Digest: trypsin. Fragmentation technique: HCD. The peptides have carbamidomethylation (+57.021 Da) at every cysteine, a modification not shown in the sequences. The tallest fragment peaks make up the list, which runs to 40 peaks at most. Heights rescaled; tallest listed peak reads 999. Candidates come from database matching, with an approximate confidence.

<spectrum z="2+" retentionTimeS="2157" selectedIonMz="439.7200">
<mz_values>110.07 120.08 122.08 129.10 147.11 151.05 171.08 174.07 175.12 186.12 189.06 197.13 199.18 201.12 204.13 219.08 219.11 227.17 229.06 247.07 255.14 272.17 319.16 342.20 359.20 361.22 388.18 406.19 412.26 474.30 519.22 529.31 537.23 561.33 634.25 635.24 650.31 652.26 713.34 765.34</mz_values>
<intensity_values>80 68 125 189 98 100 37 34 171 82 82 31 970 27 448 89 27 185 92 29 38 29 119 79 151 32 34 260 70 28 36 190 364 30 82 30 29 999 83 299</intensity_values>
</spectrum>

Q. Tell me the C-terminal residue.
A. Residue: lysine (K).

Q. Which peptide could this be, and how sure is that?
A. ILDMSDGK (good)

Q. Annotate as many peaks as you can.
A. y1 +K 147.11; y2 +G 204.13; y3 +D 319.16; y4 +S 406.19; y5 +M 537.23; y6 +D 652.26; y7 +L 765.34; b2 +IL 227.17; b3 +D 342.20; y1-H2O 129.10; y2-H2O 186.12; y4-H2O 388.18; y5-H2O 519.22; y6-H2O 634.25; a2 199.18; internal MS 219.08; internal DM 247.07